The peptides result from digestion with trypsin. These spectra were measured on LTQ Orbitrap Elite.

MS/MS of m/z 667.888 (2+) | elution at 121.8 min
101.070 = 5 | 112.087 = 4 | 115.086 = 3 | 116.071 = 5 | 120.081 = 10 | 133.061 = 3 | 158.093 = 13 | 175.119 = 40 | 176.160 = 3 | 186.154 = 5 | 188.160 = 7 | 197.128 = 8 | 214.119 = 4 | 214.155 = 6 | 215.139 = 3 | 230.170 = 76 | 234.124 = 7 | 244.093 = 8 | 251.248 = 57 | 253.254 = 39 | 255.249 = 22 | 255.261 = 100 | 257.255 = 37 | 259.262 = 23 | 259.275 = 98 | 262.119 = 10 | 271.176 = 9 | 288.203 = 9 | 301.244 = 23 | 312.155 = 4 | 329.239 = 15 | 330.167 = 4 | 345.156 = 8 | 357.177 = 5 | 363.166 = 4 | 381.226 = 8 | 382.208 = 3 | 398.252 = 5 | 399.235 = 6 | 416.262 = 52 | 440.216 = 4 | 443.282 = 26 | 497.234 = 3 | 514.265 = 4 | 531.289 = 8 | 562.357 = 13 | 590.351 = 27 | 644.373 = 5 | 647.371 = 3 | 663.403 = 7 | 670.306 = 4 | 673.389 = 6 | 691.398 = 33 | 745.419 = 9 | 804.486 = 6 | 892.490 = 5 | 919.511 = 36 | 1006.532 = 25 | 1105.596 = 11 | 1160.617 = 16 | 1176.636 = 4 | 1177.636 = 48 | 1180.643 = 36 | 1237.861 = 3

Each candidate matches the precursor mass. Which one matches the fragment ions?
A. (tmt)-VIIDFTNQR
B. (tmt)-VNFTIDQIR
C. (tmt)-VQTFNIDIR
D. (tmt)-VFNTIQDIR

B fits best. b and y ions matched to peaks: 3 for A, 14 for B, 4 for C and 10 for D.

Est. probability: 99%
Labelled peaks: Q immonium 101.070; R-NH3 immonium 112.087; F immonium 120.081; y1-NH3 158.093; y1 175.119; tag ion 230.170; y2-NH3 271.176; y2 288.203; a1 301.244; internal TID-H2O 312.155; b1 329.239; internal TID 330.167; internal NFT-H2O 345.156; internal IDQ 357.177; internal NFT 363.166; y3-H2O 398.252; y3-NH3 399.235; y3 416.262; b2 443.282; y4-NH3 514.265; y4 531.289; a3 562.357; b3 590.351; y5 644.373; a4 663.403; b4-H2O 673.389; b4 691.398; y6 745.419; b5 804.486; y7 892.490; b6 919.511; y8 1006.532